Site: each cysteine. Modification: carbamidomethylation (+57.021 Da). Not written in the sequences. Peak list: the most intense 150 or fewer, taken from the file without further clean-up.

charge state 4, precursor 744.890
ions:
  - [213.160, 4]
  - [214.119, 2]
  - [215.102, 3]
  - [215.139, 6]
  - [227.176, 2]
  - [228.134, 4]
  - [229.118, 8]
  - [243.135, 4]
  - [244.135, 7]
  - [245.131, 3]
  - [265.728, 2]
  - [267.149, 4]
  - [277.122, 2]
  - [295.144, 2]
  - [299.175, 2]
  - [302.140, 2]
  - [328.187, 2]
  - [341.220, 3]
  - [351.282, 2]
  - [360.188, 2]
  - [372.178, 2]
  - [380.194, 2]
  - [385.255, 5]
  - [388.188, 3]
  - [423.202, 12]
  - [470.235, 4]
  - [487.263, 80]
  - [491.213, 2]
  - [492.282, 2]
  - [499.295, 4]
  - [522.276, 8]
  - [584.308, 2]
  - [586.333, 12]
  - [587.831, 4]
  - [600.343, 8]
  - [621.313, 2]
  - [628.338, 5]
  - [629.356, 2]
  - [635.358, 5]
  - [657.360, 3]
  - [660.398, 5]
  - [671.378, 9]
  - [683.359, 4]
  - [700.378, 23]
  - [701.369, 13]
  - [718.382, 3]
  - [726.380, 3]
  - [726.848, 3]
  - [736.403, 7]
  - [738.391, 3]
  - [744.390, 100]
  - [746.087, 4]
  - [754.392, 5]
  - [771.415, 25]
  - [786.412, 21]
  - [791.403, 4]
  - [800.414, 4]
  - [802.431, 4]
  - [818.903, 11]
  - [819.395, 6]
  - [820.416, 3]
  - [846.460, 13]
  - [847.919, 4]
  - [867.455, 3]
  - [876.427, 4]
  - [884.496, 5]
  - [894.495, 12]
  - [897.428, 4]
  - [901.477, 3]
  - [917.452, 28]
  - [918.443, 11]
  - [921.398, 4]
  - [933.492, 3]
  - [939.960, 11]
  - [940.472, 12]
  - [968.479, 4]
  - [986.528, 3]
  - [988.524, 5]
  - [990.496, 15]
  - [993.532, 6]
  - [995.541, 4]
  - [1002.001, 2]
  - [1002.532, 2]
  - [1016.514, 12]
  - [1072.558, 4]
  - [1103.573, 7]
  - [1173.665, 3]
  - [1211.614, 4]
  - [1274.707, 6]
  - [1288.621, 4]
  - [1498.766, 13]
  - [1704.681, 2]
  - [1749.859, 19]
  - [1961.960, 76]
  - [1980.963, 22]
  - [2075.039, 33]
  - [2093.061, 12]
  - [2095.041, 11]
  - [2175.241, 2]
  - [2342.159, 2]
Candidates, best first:
  SVTAGDQLREEEHLALETLLANVPQSR - highly likely
Modifications: none
Formula: C126H210N38O45
Matched intensity: 41%
Protein: GTPase-activating protein and VPS9 domain-containing protein 1 (gapvd1, A0A8M3B237)
Residues: 423-449
Organism: Danio rerio
Neutral mass: 2975.531 Da
Residues whose order the peaks leave open: S1-H13, L14-A15, L16-E17, P24-R27
Assigned peaks: 214.12 -> int NV, 215.14 -> int TL, 227.18 -> int LL, 243.14 -> int LE, 244.14 -> y4^2+, 299.18 -> int LAN, 380.19 -> int EHL, 470.24 -> y4-NH3, 487.26 -> y4, 499.30 -> y9^2+, 586.33 -> y5, 700.38 -> y6, 726.85 -> b13^2+, 754.39 -> y7-NH3, 771.42 -> y7, 818.90 -> b15^2+, 884.50 -> y8, 939.96 -> b17^2+, 990.50 -> b18^2+, 1016.51 -> y18-NH3^2+, 1103.57 -> b20^2+, 1961.96 -> b18-H2O, 2075.04 -> b19-H2O, 2093.06 -> b19

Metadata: Source organism: Danio rerio. Sample details: material: regenerating mandible tissue. Digestion: trypsin. The instrument used was Q Exactive HF. Charge deconvolution was applied to those fragments whose charge was readable.